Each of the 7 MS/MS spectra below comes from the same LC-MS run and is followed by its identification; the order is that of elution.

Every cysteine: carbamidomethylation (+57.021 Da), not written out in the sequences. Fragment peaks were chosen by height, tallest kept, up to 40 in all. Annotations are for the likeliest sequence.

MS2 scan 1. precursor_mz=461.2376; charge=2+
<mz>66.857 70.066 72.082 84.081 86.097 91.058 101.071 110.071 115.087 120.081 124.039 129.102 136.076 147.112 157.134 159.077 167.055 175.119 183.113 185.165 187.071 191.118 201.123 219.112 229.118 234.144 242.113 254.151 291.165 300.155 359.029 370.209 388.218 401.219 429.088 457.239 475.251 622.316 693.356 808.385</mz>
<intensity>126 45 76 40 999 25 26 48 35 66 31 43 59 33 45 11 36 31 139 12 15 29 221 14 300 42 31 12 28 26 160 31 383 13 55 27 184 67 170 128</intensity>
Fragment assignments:
- y1, 147.112
- y2, 234.144
- y3, 291.165
- y4, 388.218
- y5, 475.251
- y6, 622.316
- y7, 693.356
- y8, 808.385
- b2, 229.118
- b3, 300.155
- y1-H2O, 129.102
- y4-H2O, 370.209
- y5-H2O, 457.239
- a2, 201.123
- int. DA-CO, 159.077
- int. DA, 187.071
- int. AF-CO, 191.118
- int. AF, 219.112
- int. SPG, 242.113
- P immonium, 70.066
- K-NH3 immonium, 84.081
- L/I immonium, 86.097
- F immonium, 120.081
Peptide matches: {"LDAFSPGSK": "99%"}
PTMs: none
Elemental formula: C41H64N10O14
Precursor error: +0.3 ppm
Source protein: Acetolactate synthase (CCNA_02185, A0A0H3CA17)
Position in protein: 308-316

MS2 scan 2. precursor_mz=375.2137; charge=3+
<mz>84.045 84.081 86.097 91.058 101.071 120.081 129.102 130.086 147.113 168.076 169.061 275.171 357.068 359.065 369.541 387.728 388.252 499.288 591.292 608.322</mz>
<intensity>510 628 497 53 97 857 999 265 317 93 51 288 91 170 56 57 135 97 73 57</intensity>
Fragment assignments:
- y1, 147.113
- y3, 275.171
- y4, 388.252
- b5, 608.322
- y1-H2O, 129.102
- y1-NH3, 130.086
- y5-NH3, 499.288
- y7-NH3++, 387.728
- b2-H2O, 168.076
- b2-NH3, 169.061
- b5-NH3, 591.292
- a1, 101.071
- precursor-NH3+++, 369.541
- Q-NH3 immonium, 84.045
- K-NH3 immonium, 84.081
- L/I immonium, 86.097
- F immonium, 120.081
Peptide matches: {"QGFKFQLGAK": "90%"}
PTMs: none
Elemental formula: C53H82N14O13
Precursor error: +0.6 ppm
Source protein: Dihydrolipoyl dehydrogenase (CCNA_00346, A0A0H3C3C8)
Position in protein: 228-237

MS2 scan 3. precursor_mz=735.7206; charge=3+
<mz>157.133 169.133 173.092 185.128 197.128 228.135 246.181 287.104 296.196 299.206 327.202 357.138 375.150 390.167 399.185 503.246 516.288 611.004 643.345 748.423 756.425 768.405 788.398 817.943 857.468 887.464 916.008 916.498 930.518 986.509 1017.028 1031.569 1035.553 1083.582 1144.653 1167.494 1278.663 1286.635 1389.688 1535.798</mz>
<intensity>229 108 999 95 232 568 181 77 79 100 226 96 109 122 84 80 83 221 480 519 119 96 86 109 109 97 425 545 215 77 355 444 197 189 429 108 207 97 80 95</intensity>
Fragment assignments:
- y2, 246.181
- y6, 748.423
- y9, 1035.553
- y11, 1278.663
- y13, 1535.798
- y13++, 768.405
- y14++, 817.943
- y16++, 916.008
- y18++, 1017.028
- b2, 173.092
- b4, 375.150
- b4-H2O, 357.138
- int. PVV, 296.196
- int. PYE, 390.167
- int. SDPV, 399.185
- int. PYEI, 503.246
Peptide matches: {"TASDPVVEKDKGMVPYEIVK": "90%"}
PTMs: none
Elemental formula: C98H161N23O32S
Precursor error: +0.0 ppm
Source protein: Chaperone protein DnaK (dnaK, P20442)
Position in protein: 76-95
Another precursor seems to contribute: GGLVLTNDEAIIKK [z=2] - b3 228.135, b4 327.202, y8 930.518, y9 1031.569, y10 1144.653

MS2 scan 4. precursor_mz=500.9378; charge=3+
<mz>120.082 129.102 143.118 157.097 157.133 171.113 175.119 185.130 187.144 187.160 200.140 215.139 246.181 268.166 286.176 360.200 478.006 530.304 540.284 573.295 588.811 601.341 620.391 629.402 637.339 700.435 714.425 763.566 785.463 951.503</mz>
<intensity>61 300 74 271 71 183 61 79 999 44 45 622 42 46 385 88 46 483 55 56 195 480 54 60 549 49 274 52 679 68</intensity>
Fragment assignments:
- y5, 620.391
- y8, 951.503
- y9++, 540.284
- y10++, 588.811
- y11++, 637.339
- b2, 157.097
- a2, 129.102
- a3, 200.140
- F immonium, 120.082
Peptide matches: {"VGAPPQAMEGFLRK": "90%"}
PTMs: none
Elemental formula: C67H109N19O18S
Precursor error: -0.2 ppm
Source protein: Glycine--tRNA ligase beta subunit (glyS, A0A0H3C804)
Position in protein: 75-88
Another precursor seems to contribute: TLALAGIAGGR [z=2] - y1 175.119, b2 215.139, b3 286.176, y4 360.200, y6 530.304, y7 601.341, y8 714.425, y9 785.463

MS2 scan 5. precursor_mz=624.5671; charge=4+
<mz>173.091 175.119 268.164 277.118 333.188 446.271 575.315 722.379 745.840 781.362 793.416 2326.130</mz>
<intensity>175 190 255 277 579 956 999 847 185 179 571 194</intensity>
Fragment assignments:
- y1, 175.119
- y3, 333.188
- y4, 446.271
- y5, 575.315
- y6, 722.379
- y7, 793.416
- b2, 173.091
- b14++, 745.840
- b3-H2O, 268.164
- int. FE, 277.118
Peptide matches: {"ATLTDGKYHDVDSSVLAFEIASR": "90%"}
PTMs: none
Elemental formula: C109H171N29O38
Precursor error: +2.1 ppm
Source protein: Elongation factor G (fusA, B8H414)
Position in protein: 565-587

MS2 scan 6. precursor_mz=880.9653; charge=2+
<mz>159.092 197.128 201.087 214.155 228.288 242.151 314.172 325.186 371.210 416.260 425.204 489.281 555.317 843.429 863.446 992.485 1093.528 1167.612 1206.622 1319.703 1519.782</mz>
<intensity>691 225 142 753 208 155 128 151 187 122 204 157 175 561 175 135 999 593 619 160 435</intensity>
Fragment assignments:
- y4, 416.260
- y8, 863.446
- y9, 992.485
- y10, 1093.528
- y11, 1206.622
- y12, 1319.703
- y14, 1519.782
- b2, 242.151
- b5, 555.317
- b4-NH3, 425.204
- b11-H2O, 1167.612
- a2, 214.155
- int. AE, 201.087
- int. IAE, 314.172
Peptide matches: {"QIAELITESTVCGLAR": "90%"}
PTMs: only the fixed ones
Elemental formula: C74H129N21O26S
Precursor error: +1.3 ppm
Source protein: 2-isopropylmalate synthase (leuA, B8H607)
Position in protein: 70-85

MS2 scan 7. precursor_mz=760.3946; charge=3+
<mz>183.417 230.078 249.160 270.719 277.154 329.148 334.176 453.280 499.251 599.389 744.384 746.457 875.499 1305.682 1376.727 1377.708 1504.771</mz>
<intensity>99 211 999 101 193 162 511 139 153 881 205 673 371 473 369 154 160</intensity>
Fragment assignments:
- y6, 599.389
- y7, 746.457
- y8, 875.499
- y12, 1305.682
- y13, 1376.727
- y14, 1504.771
- b2, 277.154
- b3, 334.176
- y14-NH3++, 744.384
- a2, 249.160
- int. DN, 230.078
- int. DNV, 329.148
- int. PKAGV, 453.280
Peptide matches: {"IYGLDNVQAGEMLEFPKAGVK": "90%"}
PTMs: none
Elemental formula: C103H163N25O31S
Precursor error: -2.1 ppm
Source protein: ATP synthase subunit alpha (atpA, B8H5I2)
Position in protein: 41-61

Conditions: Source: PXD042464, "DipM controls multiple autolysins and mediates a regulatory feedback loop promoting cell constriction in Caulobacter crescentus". The analysed material came from Caulobacter vibrioides. The study maps protein interaction partners of the cell-division regulator DipM and its autolysin targets in Caulobacter crescentus by crosslinking co-immunoprecipitation and mass spectrometry. These runs belong to the SdpA-FLAG bait experiment, in which the FLAG-tagged lytic transglycosylase SdpA is compared with an untagged SdpA control strain. Recorded for this sample: strain: NA1000 derivative; material: cells; extract: anti-FLAG co-immunoprecipitation after formaldehyde crosslinking. Protein cleavage by trypsin. Measured on Q Exactive Plus (HCD).